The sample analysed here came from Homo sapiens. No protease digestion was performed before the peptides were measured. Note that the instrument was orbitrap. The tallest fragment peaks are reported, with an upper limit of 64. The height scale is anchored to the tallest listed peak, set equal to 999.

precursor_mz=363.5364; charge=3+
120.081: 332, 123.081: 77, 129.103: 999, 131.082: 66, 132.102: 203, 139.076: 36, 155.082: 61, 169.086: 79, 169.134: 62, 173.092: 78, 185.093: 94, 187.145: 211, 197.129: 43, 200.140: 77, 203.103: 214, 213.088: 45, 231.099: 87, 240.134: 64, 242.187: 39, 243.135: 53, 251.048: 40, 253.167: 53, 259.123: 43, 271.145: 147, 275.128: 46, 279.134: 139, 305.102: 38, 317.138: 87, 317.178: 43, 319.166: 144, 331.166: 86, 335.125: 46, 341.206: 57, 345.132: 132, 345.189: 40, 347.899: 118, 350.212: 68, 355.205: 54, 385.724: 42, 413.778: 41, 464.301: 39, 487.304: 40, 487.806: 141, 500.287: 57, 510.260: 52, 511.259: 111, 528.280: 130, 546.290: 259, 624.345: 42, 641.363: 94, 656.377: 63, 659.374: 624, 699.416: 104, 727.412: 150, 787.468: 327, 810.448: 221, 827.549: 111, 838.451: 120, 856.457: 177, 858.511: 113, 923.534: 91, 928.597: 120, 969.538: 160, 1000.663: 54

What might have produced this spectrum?
TEAKLREEL - 0.99

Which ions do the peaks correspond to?
y1: 132.102
a2: 203.103
b2-H2O: 213.088
b2: 231.099
y2-H2O: 243.135
b6-H2O^2+: 341.206
b6^2+: 350.212
y6-NH3^2+: 385.724
y4-H2O: 528.280
y4: 546.290
y5-H2O: 641.363
y5: 659.374
b6: 699.416
y6: 787.468
b7-H2O: 810.448
y7: 858.511
y8-H2O: 969.538